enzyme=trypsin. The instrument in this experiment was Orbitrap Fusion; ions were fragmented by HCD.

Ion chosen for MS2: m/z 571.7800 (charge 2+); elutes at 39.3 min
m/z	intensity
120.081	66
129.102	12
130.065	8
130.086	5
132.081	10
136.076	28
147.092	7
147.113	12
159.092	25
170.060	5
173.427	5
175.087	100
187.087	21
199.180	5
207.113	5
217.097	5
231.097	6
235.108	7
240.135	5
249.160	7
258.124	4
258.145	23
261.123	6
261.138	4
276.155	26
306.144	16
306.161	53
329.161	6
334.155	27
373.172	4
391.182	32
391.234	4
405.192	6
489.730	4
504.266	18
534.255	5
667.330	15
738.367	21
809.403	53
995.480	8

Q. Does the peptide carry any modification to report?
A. No modifications to list.

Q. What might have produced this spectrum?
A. FWAAYIDEK
Reliability: near certain, 99%

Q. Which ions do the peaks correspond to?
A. 120.081 is imm F; 129.102 is y(1)-18; 130.086 is y(1)-17; 136.076 is imm Y; 147.113 is y(1); 159.092 is imm W; 207.113 is internal AY-28; 235.108 is internal AY; 258.124 is internal WA; 258.145 is y(2)-18; 276.155 is y(2); 306.144 is internal AAY; 306.161 is a(2); 329.161 is internal WAA; 334.155 is b(2); 373.172 is y(3)-18; 391.182 is y(3); 405.192 is b(3); 489.730 is y(8)-17(2+); 504.266 is y(4); 667.330 is y(5); 738.367 is y(6); 809.403 is y(7); 995.480 is y(8)

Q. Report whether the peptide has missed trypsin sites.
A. There are none.

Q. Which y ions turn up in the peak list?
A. y1, y2, y3, y4, y5, y6, y7 and y8.